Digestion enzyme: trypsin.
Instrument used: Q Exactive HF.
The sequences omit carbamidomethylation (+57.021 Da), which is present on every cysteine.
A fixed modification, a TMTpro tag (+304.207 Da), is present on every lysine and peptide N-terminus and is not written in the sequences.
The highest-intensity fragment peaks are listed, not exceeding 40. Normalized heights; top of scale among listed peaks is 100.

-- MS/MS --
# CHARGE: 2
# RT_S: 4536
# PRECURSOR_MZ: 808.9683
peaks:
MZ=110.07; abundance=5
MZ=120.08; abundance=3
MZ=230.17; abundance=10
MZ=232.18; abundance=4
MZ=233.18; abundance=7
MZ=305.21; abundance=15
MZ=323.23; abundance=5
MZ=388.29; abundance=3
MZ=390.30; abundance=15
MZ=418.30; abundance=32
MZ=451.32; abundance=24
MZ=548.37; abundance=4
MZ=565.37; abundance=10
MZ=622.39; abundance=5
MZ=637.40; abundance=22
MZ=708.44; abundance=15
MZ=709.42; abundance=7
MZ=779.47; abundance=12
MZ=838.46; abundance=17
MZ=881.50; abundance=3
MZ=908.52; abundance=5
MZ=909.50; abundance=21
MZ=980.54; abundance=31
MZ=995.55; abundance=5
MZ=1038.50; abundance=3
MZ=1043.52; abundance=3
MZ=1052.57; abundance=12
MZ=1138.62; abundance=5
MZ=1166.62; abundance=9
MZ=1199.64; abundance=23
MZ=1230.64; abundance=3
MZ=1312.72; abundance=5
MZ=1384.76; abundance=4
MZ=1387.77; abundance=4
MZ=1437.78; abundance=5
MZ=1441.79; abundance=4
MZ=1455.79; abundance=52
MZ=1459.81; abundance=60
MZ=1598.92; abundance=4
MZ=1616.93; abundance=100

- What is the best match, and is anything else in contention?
  IFGSEAAWK - 99%

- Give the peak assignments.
  120.08 imm. F, 305.21 tag ion, 390.30 a1, 418.30 b1, 451.32 y1, 565.37 b2, 622.39 b3, 637.40 y2, 708.44 y3, 709.42 b4, 779.47 y4, 838.46 b5, 881.50 a6, 908.52 y5, 909.50 b6, 980.54 b7, 995.55 y6, 1052.57 y7, 1138.62 a8, 1166.62 b8, 1199.64 y8, 1616.93 precursor